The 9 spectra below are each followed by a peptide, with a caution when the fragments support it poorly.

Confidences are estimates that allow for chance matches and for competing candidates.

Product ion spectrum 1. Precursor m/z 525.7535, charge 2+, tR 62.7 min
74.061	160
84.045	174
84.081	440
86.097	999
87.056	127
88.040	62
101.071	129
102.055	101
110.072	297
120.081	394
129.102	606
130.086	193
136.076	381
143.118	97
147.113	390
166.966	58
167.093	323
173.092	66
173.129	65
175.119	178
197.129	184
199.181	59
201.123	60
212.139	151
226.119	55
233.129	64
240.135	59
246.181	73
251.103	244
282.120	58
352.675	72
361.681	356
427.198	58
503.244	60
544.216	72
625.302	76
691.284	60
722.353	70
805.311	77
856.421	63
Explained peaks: 147.113 = y_1 +K, 246.181 = y_2 +V, 856.421 = y_7, 282.120 = b_2 +H(+57.02)S, 544.216 = b_4 +DF, 691.284 = b_5 +F, 129.102 = y_1-H2O, 130.086 = y_1-NH3, 167.093 = a_1, 84.081 = imm K-NH3, 87.056 = imm N, 88.040 = imm D, 110.072 = imm H, 120.081 = imm F
ID: H(+57.02)SDFFNVK
Confidence: uncertain
Not ruled out: (+57.02)-HSDFFNVK (uncertain)
Positional isomers that this scan does not fully resolve.
Taxon: Homo sapiens; Precursor neutral mass: 1049.492 Da

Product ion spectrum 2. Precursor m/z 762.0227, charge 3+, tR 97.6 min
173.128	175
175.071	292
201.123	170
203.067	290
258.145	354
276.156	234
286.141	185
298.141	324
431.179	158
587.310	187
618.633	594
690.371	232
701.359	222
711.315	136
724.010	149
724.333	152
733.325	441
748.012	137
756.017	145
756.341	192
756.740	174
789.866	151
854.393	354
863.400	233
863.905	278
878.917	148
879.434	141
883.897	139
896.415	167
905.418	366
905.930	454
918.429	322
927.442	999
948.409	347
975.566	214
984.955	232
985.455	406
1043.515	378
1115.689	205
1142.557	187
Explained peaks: no ion series assigned
ID: no reliable match
Precursor neutral mass: 2283.046 Da

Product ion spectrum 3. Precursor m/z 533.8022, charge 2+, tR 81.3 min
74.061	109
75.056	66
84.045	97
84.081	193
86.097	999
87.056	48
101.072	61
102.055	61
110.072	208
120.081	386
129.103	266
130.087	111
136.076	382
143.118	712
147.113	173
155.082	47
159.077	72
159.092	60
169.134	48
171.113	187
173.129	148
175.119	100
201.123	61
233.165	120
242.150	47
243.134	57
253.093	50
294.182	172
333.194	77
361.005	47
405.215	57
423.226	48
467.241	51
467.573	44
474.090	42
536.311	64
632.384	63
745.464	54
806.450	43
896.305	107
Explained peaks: 147.113 = y_1 +K, 333.194 = y_2 +W, 632.384 = y_5 +SIV, 745.464 = y_6 +L, 159.077 = b_2 +TG, 129.103 = y_1-H2O, 130.087 = y_1-NH3, 74.061 = a_1, 84.081 = imm K-NH3, 86.097 = imm L/I, 136.076 = imm Y, 159.092 = imm W
ID: TGYLSIVWK
Confidence: probable
Not ruled out: none in contention
Precursor error: +3.7 ppm; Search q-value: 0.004; Taxon: Homo sapiens; Precursor neutral mass: 1065.590 Da

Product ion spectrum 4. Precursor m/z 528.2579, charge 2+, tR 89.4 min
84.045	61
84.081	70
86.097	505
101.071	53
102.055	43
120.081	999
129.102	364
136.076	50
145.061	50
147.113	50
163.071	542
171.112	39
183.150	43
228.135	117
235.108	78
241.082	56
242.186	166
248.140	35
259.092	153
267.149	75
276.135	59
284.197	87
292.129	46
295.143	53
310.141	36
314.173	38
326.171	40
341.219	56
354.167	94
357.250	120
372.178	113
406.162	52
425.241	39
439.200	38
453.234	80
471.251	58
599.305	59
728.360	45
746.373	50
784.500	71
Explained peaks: 163.071 = y_2 +SG, 310.141 = y_3 +F, 259.092 = b_2 +EE, 372.178 = b_3 +I, 471.251 = b_4 +V, 599.305 = b_5 +Q, 746.373 = b_6 +F, 145.061 = y_2-H2O, 292.129 = y_3-H2O, 439.200 = y_4-H2O, 241.082 = b_2-H2O, 354.167 = b_3-H2O, 453.234 = b_4-H2O, 728.360 = b_6-H2O, 102.055 = a_1, 228.135 = int VQ, 235.108 = int FS, 248.140 = int QF-CO, 267.149 = int FF-CO, 276.135 = int QF, 295.143 = int FF, 341.219 = int IVQ, 84.045 = imm E-H2O, 86.097 = imm L/I, 101.071 = imm Q, 120.081 = imm F
ID: EEIVQFFSG
Confidence: secure
Not ruled out: none in contention
Precursor error: +3.9 ppm; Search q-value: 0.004; Precursor neutral mass: 1054.501 Da

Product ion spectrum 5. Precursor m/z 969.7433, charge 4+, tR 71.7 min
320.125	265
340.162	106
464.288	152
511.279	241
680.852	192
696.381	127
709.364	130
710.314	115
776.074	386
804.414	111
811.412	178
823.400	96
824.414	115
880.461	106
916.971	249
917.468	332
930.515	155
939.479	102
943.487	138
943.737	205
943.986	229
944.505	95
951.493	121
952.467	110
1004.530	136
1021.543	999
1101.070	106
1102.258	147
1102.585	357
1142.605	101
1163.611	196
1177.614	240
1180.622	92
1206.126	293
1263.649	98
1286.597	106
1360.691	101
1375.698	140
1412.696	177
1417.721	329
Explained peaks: no ion series assigned
ID: unknown
Precursor neutral mass: 3874.944 Da

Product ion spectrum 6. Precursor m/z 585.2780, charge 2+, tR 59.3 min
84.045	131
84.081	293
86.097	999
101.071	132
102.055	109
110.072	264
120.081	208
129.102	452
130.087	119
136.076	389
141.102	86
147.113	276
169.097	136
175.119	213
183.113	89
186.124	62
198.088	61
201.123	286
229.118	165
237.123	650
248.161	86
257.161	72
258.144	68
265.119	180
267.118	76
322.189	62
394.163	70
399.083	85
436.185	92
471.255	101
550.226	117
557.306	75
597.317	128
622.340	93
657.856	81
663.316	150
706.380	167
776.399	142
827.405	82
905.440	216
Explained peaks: 147.113 = y_1 +K, 436.185 = y_3 +C(+71.04)D, 550.226 = y_4 +N, 663.316 = y_5 +L, 776.399 = y_6 +L, 905.440 = y_7 +E, 265.119 = b_2 +TY, 394.163 = b_3 +E, 129.102 = y_1-H2O, 130.087 = y_1-NH3, 237.123 = a_2, 84.045 = imm E-H2O, 84.081 = imm K-NH3, 86.097 = imm L/I, 102.055 = imm E, 136.076 = imm Y
ID: TYELLNC(+71.04)DK
Confidence: favoured
Not ruled out: none in contention
Precursor neutral mass: 1168.541 Da

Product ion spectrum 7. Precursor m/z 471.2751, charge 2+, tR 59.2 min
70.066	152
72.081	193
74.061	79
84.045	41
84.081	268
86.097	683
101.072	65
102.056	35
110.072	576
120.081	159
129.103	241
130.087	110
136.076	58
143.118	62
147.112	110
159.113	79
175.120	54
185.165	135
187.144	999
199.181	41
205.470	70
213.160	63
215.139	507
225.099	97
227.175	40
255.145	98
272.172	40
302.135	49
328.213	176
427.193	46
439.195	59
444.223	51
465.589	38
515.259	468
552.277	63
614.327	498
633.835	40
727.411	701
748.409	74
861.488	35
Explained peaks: 175.120 = y_1 +R, 272.172 = y_2 +P, 444.223 = y_3 +D(+57.02), 515.259 = y_4 +A, 614.327 = y_5 +V, 727.411 = y_6 +L, 215.139 = b_2 +TL, 255.145 = y_2-NH3, 427.193 = y_3-NH3, 74.061 = a_1, 187.144 = a_2, 185.165 = int LV-CO, 199.181 = int LL-CO, 213.160 = int LV, 227.175 = int LL, 70.066 = imm P, 72.081 = imm V, 86.097 = imm L/I
ID: TLLVAD(+57.02)PR
Confidence: probable
Not ruled out: none in contention
Precursor error: +1.6 ppm; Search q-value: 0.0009; Taxon: Homo sapiens; Precursor neutral mass: 940.536 Da

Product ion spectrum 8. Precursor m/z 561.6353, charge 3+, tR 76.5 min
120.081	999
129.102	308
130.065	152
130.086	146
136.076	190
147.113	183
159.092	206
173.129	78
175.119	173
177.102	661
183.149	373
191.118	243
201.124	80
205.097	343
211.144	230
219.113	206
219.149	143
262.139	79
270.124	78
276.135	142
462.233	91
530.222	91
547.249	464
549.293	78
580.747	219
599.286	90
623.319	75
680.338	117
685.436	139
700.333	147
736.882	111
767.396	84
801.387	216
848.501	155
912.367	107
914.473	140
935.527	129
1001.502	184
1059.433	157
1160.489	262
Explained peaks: 175.119 = y_1 +R, 462.233 = y_4 +TGE, 599.286 = y_5 +H, 700.333 = y_6 +T, 801.387 = y_7 +T, 914.473 = y_8 +L, 1001.502 = y_9 +S, 623.319 = y_11(2+) +PF, 680.338 = y_13(2+) +GG, 736.882 = y_14(2+) +L, 211.144 = b_2 +PL, 183.149 = a_2, 120.081 = imm F
ID: PLLGGPFSLTTHTGER
Confidence: secure
Not ruled out: none in contention
Precursor error: +3.1 ppm; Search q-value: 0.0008; Taxon: Homo sapiens; Precursor neutral mass: 1681.884 Da

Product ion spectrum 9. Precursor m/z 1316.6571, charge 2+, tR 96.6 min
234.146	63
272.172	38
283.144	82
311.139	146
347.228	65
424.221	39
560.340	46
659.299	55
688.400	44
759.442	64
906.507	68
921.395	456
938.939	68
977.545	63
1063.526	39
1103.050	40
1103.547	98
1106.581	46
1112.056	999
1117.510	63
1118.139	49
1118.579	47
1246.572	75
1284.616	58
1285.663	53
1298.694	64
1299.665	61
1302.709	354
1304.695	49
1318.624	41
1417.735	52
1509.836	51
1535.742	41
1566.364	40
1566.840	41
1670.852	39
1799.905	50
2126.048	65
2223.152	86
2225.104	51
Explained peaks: 234.146 = y_2 +SK, 347.228 = y_3 +L, 560.340 = y_5 +NV, 688.400 = y_6 +Q, 759.442 = y_7 +A, 906.507 = y_8 +F, 977.545 = y_9 +A, 1106.581 = y_10 +E, 1302.709 = y_12 +PV, 1417.735 = y_13 +D, 1670.852 = y_16 +D(-18.01)GV, 1799.905 = y_17 +E, 2126.048 = y_20 +PTQ, 1063.526 = y_20(2+), 1112.056 = y_21(2+) +P, 311.139 = b_2 +FY, 1103.050 = y_21-H2O(2+), 1103.547 = y_21-NH3(2+), 283.144 = a_2, 424.221 = int PPTQ
ID: FYVPPTQED(-18.01)GVDPVEAFAQNVLSK
Confidence: favoured
Not ruled out: FYVPPTQE(-18.01)DGVDPVEAFAQNVLSK (outside chance); FYVPPT(-18.01)QEDGVDPVEAFAQNVLSK (outside chance)
Positional isomers that this scan does not fully resolve.
Taxon: Homo sapiens; Precursor neutral mass: 2631.300 Da

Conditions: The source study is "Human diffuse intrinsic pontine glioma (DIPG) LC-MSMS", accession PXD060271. Origin (species): Homo sapiens. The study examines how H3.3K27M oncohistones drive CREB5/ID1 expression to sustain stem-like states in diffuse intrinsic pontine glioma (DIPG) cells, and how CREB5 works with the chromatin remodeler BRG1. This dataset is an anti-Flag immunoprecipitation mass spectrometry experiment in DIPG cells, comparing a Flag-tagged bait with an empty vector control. Whole cell lysates pulled down with anti-Flag affinity gel; eluates run on SDS-PAGE, Coomassie-stained, all bands excised and in-gel digested; LC-MS/MS on Q Exactive HF; proteins searched against human UniProt at 1% FDR. Recorded for this sample: material: cells; extract: anti-Flag immunoprecipitation. The peptides result from digestion with trypsin. MS/MS on Q Exactive HF, fragmentation by HCD.